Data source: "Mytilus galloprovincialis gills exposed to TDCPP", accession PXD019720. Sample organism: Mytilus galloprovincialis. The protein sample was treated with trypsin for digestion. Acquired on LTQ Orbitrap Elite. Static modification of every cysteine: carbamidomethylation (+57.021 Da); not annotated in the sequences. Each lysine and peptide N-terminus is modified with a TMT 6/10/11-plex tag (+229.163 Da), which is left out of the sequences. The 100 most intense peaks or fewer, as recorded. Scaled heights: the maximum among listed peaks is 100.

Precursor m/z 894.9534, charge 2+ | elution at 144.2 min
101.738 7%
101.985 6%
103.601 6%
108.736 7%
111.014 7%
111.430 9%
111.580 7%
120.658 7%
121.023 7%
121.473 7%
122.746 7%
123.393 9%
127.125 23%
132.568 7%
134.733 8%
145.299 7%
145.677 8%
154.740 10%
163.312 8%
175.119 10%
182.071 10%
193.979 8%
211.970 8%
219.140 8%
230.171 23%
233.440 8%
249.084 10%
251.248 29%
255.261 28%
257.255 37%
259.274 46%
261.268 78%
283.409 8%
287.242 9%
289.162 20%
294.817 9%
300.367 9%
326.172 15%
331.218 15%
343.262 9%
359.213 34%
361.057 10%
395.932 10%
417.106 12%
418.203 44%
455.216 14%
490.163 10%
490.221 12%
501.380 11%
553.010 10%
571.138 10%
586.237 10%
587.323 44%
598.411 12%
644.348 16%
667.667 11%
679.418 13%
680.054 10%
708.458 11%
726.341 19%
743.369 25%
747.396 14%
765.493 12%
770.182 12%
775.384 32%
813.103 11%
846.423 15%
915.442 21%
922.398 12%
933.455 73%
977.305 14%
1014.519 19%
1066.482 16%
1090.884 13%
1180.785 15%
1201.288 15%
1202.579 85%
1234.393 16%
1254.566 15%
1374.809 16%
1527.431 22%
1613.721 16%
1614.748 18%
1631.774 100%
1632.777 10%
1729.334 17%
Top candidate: ELDGMASLPIDENR
How sure: 0.99
Precursor mass error: -0.2 ppm; Explained intensity: 37%; Bonds covered: 10 of 13; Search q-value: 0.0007; Protein: Collagen, type VI, alpha (MGAL_10B022863, A0A8B6H779); Neutral mass: 1787.892 Da; Residues whose order the peaks leave open: L2-D3, P9-D11
Assignments:
mz,ion
175.119,y1
289.162,y2
418.203,y3
743.369,y6
1014.519,y9
1202.579,y11
359.213,b1
587.323,b3
644.348,b4
775.384,b5
846.423,b6
933.455,b7
726.341,y6-NH3
915.442,b7-H2O
331.218,a1
747.396,a5
326.172,int PID
455.216,int PIDE
230.171,tag ion
127.125,tag reporter